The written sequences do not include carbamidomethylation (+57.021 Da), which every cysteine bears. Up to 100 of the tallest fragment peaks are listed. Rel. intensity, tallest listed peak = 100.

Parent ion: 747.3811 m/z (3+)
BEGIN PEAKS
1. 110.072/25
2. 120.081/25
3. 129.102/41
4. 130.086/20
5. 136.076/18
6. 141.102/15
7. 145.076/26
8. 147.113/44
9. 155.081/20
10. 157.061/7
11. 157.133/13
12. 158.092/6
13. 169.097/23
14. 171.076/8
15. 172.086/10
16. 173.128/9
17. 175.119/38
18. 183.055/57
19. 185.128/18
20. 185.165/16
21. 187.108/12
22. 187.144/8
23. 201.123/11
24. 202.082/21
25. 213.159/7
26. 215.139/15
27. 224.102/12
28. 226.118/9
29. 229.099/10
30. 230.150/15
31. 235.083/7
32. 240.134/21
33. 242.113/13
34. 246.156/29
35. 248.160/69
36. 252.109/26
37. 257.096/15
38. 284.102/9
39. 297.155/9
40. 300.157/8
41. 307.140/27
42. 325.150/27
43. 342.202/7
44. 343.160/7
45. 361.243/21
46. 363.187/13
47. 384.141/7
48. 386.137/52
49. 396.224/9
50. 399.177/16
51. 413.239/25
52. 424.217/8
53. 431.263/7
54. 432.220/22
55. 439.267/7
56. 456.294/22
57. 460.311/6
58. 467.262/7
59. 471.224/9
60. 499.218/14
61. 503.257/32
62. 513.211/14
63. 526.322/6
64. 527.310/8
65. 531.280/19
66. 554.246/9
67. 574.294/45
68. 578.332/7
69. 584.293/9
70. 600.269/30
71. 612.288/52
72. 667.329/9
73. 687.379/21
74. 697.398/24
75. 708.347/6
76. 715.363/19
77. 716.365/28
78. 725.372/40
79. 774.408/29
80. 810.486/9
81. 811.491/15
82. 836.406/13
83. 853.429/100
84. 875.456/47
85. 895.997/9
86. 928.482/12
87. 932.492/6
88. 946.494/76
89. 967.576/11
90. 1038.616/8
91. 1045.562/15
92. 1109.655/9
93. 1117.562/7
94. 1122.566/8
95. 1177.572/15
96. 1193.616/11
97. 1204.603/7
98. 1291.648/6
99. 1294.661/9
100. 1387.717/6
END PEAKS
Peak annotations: 853.429 (b7), 946.494 (y10), 612.288 (b5), 875.456 (y9), 574.294 (y6), 725.372 (b6), 175.119 (y1), 503.257 (y5), 246.156 (y2), 774.408 (y8), 252.109 (b2), 110.072 (immonium H), 120.081 (immonium F), 432.220 (y4), 687.379 (y7), 399.177 (b3), 1177.572 (b11-H2O), 1045.562 (y11), 836.406 (b7-NH3), 363.187 (b6(2+)), 242.113 (int(PGS)), 224.102 (int(PGS-H2O)), 928.482 (y10-H2O), 584.293 (a5), 396.224 (int(IQPG)), 1294.661 (b12), 343.160 (int(PGST)), 235.083 (b2-NH3), 158.092 (y1-NH3), 708.347 (b6-NH3), 1387.717 (y15)
Putative peptide: NHFNVIQPGSTVATSLAAGEAR
Confidence: probable, 90%
Formula: C96H154N30O32; Monoisotopic mass: 2239.1345 Da; Bond coverage: 15 of 21; Source protein: Double-strand break repair protein (LOC118263515, A0A2H1WIB5); Protein positions: 258-279; Precursor neutral mass: 2239.121 Da

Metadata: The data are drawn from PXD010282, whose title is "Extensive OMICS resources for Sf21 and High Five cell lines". The study covers Spodoptera frugiperda and Trichoplusia ni. Experimental condition: strain: Sf21; material: cells; extract: tryptic peptides, high pH reversed-phase prefractionated; method: MaxQuant Andromeda peak list, HCD FTMS. Protein digestion was performed with trypsin. Fragment peaks have been charge-reduced to 1+ wherever their charge could be determined.